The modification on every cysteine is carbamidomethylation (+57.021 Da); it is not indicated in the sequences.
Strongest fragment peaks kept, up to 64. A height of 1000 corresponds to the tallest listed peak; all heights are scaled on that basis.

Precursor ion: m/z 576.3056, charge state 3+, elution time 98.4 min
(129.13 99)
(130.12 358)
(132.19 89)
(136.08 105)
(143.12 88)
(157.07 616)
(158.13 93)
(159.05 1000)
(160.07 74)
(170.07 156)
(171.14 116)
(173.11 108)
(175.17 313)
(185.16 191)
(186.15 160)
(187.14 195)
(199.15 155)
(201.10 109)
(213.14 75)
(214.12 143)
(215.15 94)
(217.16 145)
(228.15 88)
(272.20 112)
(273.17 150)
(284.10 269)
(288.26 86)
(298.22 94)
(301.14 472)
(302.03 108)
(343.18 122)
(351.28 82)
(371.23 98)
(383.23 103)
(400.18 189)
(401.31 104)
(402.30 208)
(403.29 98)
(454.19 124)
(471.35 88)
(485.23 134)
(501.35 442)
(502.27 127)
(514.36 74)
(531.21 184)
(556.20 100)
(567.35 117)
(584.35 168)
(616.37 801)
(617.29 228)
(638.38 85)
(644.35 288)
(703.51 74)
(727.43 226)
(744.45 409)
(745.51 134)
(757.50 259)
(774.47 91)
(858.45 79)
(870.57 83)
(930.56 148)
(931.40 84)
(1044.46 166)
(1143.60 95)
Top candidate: AIWNVVNWQDVQVR, probability 99%
PTMs: none | Explained intensity: 50% | Cleavages seen: 11 of 13 | Neutral mass: 1725.895 Da
Peak assignments:
a2 or y1-H2O 157.07
imm. W 159.05
y1 175.17
b2 185.16
a3 343.18
b3 371.23
y3 402.30
b4 485.23
y4 501.35
y4 13C 502.27
b5-NH3 567.35
b5 584.35
y5 616.37
y5 13C 617.29
b12++ or y6-NH3 727.43
y6 744.45
y6 13C 745.51
y7 930.56
y7 13C 931.40
y8 1044.46
y9 1143.60

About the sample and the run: The sample was sourced from Mycolicibacterium smegmatis. Recorded for this sample: material: whole cells; medium: Middlebrook 7H9; time: mid-exponential phase (OD600 0.8); genotype: nagA deletion mutant. The digest was prepared with trypsin. Instrument for these spectra: Orbitrap Fusion. The fragment scans are low resolution (about ±0.5 m/z).